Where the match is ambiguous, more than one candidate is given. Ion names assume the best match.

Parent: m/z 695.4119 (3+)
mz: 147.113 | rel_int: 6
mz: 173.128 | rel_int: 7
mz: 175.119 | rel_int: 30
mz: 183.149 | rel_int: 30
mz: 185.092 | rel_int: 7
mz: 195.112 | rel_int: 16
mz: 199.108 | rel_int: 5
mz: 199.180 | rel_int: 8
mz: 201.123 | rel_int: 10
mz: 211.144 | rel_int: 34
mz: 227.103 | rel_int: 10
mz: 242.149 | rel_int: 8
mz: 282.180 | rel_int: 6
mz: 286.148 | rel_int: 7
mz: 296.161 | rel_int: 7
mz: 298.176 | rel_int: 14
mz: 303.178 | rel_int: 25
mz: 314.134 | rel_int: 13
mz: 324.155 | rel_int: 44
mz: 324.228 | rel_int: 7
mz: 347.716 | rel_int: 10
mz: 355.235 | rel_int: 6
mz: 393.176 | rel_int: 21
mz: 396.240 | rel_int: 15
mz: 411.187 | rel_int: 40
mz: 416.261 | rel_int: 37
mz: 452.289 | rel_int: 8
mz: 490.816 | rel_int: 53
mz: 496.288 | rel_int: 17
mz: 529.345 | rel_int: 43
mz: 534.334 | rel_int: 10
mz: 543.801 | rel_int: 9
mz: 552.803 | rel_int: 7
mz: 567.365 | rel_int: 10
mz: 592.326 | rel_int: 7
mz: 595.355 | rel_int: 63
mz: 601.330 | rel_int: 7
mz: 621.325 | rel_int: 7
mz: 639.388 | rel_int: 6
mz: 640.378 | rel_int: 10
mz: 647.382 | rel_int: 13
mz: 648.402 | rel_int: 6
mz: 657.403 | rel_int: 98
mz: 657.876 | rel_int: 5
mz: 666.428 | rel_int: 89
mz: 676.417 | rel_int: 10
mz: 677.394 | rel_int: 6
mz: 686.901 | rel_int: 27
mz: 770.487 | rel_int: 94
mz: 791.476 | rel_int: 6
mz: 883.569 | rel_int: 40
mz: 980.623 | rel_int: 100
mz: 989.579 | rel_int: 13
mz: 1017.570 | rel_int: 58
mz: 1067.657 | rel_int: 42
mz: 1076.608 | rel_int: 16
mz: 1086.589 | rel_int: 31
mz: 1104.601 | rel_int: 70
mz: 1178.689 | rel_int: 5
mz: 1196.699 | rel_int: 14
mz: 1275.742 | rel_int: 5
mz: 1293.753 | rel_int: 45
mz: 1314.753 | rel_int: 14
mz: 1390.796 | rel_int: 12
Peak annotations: y8 980.623; y5 657.403; y6 770.487; b10 1104.601; b5 595.355; b9 1017.570; y8²⁺ 490.816; y11 1293.753; internal-PPE 324.155; y4 529.345; y9 1067.657; internal-PPES 411.187; y7 883.569; y3 416.261; internal-PL 211.144; b10-H2O 1086.589; y1 175.119; internal-PL-CO 183.149; y12-H2O²⁺ 686.901; y2 303.178; b4 496.288; a10 1076.608; internal-PP 195.112; b7²⁺ 396.240; b12 1314.753; y10 1196.699; internal-SPL 298.176; a9 989.579; y11²⁺ 647.382; internal-PES 314.134; y12 1390.796; b6²⁺ 347.716; y5-NH3 640.378; b6-H2O 676.417; a5 567.365; y9²⁺ 534.334; internal-PE 227.103; b10-H2O²⁺ 543.801; internal-PLIQ 452.289; internal-IQ 242.149; b11²⁺ 601.330; internal-SP 185.092; internal-PLI 324.228; b11-H2O²⁺ 592.326; b10²⁺ 552.803; y2-NH3 286.148; internal-PPESPL 621.325; internal-LIQ 355.235; b7 791.476; b6-NH3 677.394; y10-H2O 1178.689; y11-H2O 1275.742; internal-PE-CO 199.108; b12²⁺ 657.876
Matches:
1) RPLEVVPPESPLIQLLQR | 99%
Modifications: none
Elemental formula: C95H162N26O26
Monoisotopic mass: 2083.2154 Da
Error: -0.7 ppm
Protein match: Ankyrin repeat and SOCS box containing 9 (ASB9, G3MZM5)
Taxon: Bos taurus
Measured neutral mass: 2083.214 Da
Order not fixed by the main ion series: R1-E4

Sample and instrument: The sample under study is from Bos taurus. Sample conditions: strain: German Holstein; material: kidney cortex and medulla; medium: total mixed ration, 15% crude protein. Digestion of the proteins employed trypsin. The data come from Q Exactive HF.